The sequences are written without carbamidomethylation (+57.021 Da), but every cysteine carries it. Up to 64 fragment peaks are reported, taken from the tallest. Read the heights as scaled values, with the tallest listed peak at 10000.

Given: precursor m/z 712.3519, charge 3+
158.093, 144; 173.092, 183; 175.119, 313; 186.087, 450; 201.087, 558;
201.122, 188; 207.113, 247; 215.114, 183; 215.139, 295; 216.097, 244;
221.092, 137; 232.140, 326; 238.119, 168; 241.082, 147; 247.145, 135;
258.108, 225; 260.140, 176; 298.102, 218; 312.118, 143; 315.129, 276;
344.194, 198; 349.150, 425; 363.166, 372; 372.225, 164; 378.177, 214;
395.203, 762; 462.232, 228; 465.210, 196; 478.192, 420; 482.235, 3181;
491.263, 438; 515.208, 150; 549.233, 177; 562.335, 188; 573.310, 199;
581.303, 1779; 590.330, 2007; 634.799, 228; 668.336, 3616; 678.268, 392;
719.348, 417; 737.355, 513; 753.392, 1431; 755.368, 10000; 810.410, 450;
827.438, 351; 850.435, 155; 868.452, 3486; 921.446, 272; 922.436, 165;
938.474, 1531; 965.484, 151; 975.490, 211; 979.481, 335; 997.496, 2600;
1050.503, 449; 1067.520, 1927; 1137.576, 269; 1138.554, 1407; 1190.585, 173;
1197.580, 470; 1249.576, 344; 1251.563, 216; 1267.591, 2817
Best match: KSQFVYGQEAEISSVSYGR
Conf.: firm
Modifications: none
Chemical formula: C94H143N25O32
Error: +0.4 ppm
Backbone bonds with an ion: 16 of 18
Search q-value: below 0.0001
Taxon: Sordaria macrospora
Measured neutral mass: 2134.034 Da
Order taken from the database: K1-Q3
Peak identities:
158.093, 144 y1-NH3; 173.092, 183 internal EA-CO; 175.119, 313 y1; 186.087, 450 internal GQ; 201.087, 558 internal EA;
201.122, 188 internal IS; 207.113, 247 ?; 215.114, 183 y2-NH3; 215.139, 295 ?; 216.097, 244 internal SQ;
221.092, 137 internal YG; 232.140, 326 y2; 238.119, 168 ?; 241.082, 147 ?; 247.145, 135 internal FV;
258.108, 225 internal QE; 260.140, 176 ?; 298.102, 218 ?; 312.118, 143 ?; 315.129, 276 internal GQE;
344.194, 198 b3; 349.150, 425 internal YGQ; 363.166, 372 internal SQF; 372.225, 164 ?; 378.177, 214 y3-NH3;
395.203, 762 y3; 462.232, 228 internal SQFV; 465.210, 196 y4-NH3; 478.192, 420 internal YGQE; 482.235, 3181 y4;
491.263, 438 b4; 515.208, 150 ?; 549.233, 177 ?; 562.335, 188 a5; 573.310, 199 ?;
581.303, 1779 y5; 590.330, 2007 b5; 634.799, 228 ?; 668.336, 3616 y6; 678.268, 392 ?;
719.348, 417 ?; 737.355, 513 y7-H2O; 753.392, 1431 b6; 755.368, 10000 y7; 810.410, 450 b7;
827.438, 351 ?; 850.435, 155 y8-H2O; 868.452, 3486 y8; 921.446, 272 b8-NH3; 922.436, 165 ?;
938.474, 1531 b8; 965.484, 151 ?; 975.490, 211 ?; 979.481, 335 y9-H2O; 997.496, 2600 y9;
1050.503, 449 ?; 1067.520, 1927 b9; 1137.576, 269 ?; 1138.554, 1407 b10; 1190.585, 173 ?;
1197.580, 470 y11; 1249.576, 344 b11-H2O; 1251.563, 216 ?; 1267.591, 2817 b11

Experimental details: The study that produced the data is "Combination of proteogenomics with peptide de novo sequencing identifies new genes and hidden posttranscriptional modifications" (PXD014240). Source species: Sordaria macrospora. Experimental condition: strain: R19027 (wild type); genotype: wild type; genome: PRJNA391581; material: mycelium; time: 7 days; medium: BMM liquid medium; method: trypsin digestion, pH 8. Proteins were cut into peptides with trypsin.